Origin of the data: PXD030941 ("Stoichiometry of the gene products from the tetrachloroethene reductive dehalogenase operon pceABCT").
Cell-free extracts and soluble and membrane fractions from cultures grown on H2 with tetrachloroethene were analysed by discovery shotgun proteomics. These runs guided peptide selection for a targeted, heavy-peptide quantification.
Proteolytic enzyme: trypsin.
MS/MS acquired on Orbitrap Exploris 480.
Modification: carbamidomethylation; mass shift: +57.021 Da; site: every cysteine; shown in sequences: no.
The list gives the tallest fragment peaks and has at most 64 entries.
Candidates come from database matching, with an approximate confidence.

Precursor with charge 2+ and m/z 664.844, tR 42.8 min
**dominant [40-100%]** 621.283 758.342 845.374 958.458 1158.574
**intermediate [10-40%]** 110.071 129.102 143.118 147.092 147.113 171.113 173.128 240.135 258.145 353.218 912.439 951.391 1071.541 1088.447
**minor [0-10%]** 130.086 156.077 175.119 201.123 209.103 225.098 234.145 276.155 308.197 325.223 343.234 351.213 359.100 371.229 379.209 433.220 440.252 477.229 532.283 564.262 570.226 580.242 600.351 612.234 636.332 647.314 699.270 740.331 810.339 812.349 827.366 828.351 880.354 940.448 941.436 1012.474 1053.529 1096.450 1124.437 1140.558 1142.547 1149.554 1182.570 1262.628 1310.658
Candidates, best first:
- GISIISHGSSNEK [99%]
Mods: none
Chemical formula: C55H93N17O21
Calculated mass: 1327.6732 Da
Bond coverage: 11 of 12
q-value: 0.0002
Termini: one end was not made by the enzyme
Residues whose order the peaks leave open: S10-N11
Annotation: 845.374 is y8 | 958.458 is y9 | 1158.574 is y11 | 758.342 is y7 | 621.283 is y6 | 143.118 is a2 | 1071.541 is y10 | 258.145 is b3 | 353.218 is b4-H2O | 171.113 is b2 | 240.135 is b3-H2O | 129.102 is y1-H2O | 173.128 is internal IS-CO | 147.113 is y1 | 110.071 is H immonium | 1140.558 is y11-H2O | 371.229 is b4 | 564.262 is y5 | 201.123 is internal IS | 1182.570 is b12 | 343.234 is a4 | 130.086 is y1-NH3 | 1053.529 is b11 | 941.436 is y9-NH3 | 827.366 is y8-H2O | 828.351 is y8-NH3 | 940.448 is y9-H2O | 477.229 is y4 | 740.331 is y7-H2O | 276.155 is y2 | 225.098 is internal SH | 636.332 is y12 2+